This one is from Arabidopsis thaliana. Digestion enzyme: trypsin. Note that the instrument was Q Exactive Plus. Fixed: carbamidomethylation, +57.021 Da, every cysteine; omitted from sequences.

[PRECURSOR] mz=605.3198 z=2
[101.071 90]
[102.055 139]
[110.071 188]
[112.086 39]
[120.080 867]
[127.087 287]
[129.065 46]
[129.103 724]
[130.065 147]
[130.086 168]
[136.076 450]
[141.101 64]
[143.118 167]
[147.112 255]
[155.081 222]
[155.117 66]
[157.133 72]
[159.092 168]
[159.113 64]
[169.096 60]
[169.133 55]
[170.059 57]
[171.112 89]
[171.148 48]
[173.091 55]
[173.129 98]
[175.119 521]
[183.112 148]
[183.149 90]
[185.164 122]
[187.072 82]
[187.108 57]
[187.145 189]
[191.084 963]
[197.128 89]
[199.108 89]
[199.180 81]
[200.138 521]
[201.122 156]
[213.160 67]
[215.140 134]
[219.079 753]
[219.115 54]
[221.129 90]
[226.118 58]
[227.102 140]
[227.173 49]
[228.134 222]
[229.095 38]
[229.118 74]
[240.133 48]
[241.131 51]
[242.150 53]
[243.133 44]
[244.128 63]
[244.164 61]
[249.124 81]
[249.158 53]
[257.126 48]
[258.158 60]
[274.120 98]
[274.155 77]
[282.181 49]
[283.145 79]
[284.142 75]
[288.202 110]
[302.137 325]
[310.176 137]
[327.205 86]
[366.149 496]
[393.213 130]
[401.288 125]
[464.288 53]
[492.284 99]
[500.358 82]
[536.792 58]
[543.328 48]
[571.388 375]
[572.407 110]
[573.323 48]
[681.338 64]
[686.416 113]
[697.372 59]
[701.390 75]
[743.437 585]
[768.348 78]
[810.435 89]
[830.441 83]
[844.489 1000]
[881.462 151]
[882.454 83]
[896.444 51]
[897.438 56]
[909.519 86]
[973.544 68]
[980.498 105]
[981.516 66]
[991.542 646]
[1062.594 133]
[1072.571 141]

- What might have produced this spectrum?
  M[Oxidation]AFTGDAVLIR
Probability: 99%

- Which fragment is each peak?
  175.119 [y1 +R] | 288.202 [y2 +I] | 401.288 [y3 +L] | 500.358 [y4 +V] | 571.388 [y5 +A] | 686.416 [y6 +D] | 743.437 [y7 +G] | 844.489 [y8 +T] | 991.542 [y9 +F] | 1062.594 [y10 +A] | 219.079 [b2 +M[Oxidation]A] | 366.149 [b3 +F] | 973.544 [y9-H2O] | 155.081 [b2-CH4SO] | 191.084 [a2] | 143.118 [internal AV-CO] | 171.112 [internal AV] | 185.164 [internal VL-CO] | 187.072 [internal DA] | 199.180 [internal LI-CO] | 213.160 [internal VL] | 221.129 [internal FT-CO] | 227.173 [internal LI] | 249.124 [internal FT] | 112.086 [Imm-R-NH3] | 120.080 [Imm-F]

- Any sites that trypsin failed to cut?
  The peptide contains none.

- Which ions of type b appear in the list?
  b2 and b3.

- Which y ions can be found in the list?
  y1, y2, y3, y4, y5, y6, y7, y8, y9 and y10.

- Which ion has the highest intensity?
  m/z 844.489 represents y8, namely the last 8 residues (TGDAVLIR), charge 1+.